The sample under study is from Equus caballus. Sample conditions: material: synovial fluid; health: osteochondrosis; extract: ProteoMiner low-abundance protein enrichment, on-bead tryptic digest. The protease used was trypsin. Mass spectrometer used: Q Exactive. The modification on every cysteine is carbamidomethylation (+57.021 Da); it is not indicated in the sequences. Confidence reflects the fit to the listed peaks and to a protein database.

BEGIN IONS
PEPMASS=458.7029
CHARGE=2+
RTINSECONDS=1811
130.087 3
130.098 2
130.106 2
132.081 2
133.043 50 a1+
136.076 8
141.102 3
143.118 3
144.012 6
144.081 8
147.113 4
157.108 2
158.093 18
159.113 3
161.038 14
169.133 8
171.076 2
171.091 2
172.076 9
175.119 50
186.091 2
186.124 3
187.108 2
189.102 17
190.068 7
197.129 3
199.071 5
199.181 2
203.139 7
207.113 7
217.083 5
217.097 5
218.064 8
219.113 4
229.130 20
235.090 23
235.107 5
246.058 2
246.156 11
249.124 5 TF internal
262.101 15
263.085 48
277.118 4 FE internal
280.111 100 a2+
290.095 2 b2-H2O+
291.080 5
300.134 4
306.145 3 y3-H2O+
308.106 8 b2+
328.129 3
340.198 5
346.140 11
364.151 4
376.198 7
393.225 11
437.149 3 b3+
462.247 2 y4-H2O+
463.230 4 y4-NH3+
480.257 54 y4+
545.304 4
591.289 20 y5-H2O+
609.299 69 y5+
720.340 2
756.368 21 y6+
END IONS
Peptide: CFERTFG
How sure: likely
Lower-ranked matches: nothing close
Measured neutral mass: 915.391 Da